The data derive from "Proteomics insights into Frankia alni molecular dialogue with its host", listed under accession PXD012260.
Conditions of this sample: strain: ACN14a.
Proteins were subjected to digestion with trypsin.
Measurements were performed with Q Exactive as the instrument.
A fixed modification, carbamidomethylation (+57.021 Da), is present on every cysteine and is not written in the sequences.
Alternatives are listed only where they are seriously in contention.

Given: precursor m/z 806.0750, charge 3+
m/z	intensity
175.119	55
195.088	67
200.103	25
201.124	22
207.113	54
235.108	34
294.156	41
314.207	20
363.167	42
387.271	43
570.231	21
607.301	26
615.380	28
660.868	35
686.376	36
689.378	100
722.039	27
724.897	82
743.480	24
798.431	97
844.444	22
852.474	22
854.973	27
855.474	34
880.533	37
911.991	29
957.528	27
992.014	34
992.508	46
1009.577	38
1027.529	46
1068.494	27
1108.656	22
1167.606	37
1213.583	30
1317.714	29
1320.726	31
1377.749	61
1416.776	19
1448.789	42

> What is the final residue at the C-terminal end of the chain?
R, that is, arginine.

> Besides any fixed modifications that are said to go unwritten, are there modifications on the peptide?
No.

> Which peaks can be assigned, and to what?
175.119 -> y1 +R | 387.271 -> y3 +VL | 615.380 -> y5 +LD | 743.480 -> y6 +K | 880.533 -> y7 +H | 1009.577 -> y8 +E | 1108.656 -> y9 +V | 1320.726 -> y11 +PD | 660.868 -> y11^2 | 1377.749 -> y12 +G | 689.378 -> y12^2 | 1448.789 -> y13 +A | 724.897 -> y13^2 | 798.431 -> y14^2 +F | 854.973 -> y15^2 +L | 911.991 -> y16^2 +N | 992.014 -> y17^2 +C | 1027.529 -> y18^2 +A | 235.108 -> b2 +YA | 363.167 -> b3 +Q | 207.113 -> a2 | 200.103 -> internal AQ | 855.474 -> y15^2 13C | 992.508 -> y17^2 13C

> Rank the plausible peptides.
YAQACNLFAGPDVEHKLDVLR
Assignment confidence: 0.99
Other possibilities: none close

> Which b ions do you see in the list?
b2 and b3.

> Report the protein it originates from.
Monooxygenase (FRAAL3435, Q0RK79), residues 195 to 215.

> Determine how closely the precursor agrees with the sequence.
The error is +1.1 ppm relative to the theoretical m/z of 806.0741.

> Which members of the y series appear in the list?
y1, y3, y5, y6, y7, y8, y9, y11, y12, y13, y14, y15, y16, y17 and y18.